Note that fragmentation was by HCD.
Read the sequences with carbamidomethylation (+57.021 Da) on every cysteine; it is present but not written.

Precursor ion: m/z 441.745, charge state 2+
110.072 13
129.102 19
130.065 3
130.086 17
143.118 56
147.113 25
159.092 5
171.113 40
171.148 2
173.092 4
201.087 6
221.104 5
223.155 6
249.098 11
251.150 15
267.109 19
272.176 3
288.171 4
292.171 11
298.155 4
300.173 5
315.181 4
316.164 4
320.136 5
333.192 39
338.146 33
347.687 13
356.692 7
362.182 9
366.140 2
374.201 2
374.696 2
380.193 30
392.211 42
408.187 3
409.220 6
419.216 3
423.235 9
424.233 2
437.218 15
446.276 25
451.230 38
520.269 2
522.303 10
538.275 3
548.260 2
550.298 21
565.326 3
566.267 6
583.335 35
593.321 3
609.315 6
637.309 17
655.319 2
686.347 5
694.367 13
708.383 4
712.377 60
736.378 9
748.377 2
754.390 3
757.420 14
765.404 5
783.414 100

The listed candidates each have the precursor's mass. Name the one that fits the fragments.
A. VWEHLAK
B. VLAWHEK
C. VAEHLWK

C
The counts of b and y ions that match are 4 for A, 4 for B and 13 for C.

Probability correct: 0.99
Labelled peaks: imm H 110.07, y(1)-H2O 129.10, y(1)-NH3 130.09, a(2) 143.12, y(1) 147.11, imm W 159.09, b(2) 171.11, int. AE-CO 173.09, int. AE 201.09, int. HL-CO 223.16, int. EH-H2O 249.10, int. HL 251.15, int. EH 267.11, y(4)(2+) 292.17, y(2)-H2O 315.18, y(2)-NH3 316.16, int. AEH-H2O 320.14, y(2) 333.19, int. AEH 338.15, y(5)-H2O(2+) 347.69, y(5)(2+) 356.69, int. EHL-H2O 362.18, int. EHL 380.19, y(6)(2+) 392.21, a(4) 409.22, b(4) 437.22, y(3) 446.28, int. AEHL 451.23, a(5) 522.30, b(5) 550.30, y(4)-H2O 565.33, y(4) 583.34, y(5)-H2O 694.37, a(6) 708.38, y(5) 712.38, b(6) 736.38, y(6)-H2O 765.40, y(6) 783.41